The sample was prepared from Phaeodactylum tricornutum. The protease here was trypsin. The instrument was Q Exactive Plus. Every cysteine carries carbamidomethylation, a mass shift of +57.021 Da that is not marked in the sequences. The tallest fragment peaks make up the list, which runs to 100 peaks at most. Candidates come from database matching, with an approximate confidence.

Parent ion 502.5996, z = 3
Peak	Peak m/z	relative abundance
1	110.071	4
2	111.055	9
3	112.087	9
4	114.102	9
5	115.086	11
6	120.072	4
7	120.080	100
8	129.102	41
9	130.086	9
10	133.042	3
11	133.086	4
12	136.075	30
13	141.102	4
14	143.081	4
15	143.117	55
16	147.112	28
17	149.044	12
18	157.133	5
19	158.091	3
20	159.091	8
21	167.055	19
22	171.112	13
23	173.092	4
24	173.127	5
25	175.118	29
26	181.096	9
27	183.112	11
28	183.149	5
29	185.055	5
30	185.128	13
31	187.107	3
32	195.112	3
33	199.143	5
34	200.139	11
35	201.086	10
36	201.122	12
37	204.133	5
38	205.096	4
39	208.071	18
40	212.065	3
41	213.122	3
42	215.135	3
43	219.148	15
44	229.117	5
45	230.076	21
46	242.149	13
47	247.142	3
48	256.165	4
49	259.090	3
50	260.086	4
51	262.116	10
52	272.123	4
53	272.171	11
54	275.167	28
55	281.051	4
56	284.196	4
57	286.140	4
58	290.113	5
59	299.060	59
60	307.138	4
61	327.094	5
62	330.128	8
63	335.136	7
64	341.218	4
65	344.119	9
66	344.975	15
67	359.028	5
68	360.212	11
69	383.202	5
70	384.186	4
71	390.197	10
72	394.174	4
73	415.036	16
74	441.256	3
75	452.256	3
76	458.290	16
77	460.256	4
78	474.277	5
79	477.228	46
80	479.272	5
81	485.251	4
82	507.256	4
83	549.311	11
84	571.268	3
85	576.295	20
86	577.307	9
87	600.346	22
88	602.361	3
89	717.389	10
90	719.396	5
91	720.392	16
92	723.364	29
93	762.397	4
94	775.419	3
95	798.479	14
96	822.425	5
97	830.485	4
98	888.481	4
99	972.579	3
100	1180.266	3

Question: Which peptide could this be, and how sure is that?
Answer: GIIAAEEVFVSDGAK
Confidence: 99%
Other possibilities: none

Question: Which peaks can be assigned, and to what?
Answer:
120.080	immonium F
129.102	y1-H2O
130.086	y1-NH3
143.117	a2
147.112	y1
171.112	b2
200.139	y2-H2O
201.122	y2-NH3
256.165	int(IAA)
260.086	int(SDG)
272.123	int(AAE)
275.167	y3
284.196	b3
330.128	int(AEE)
390.197	y4
477.228	y5
576.295	y6
723.364	y7
822.425	y8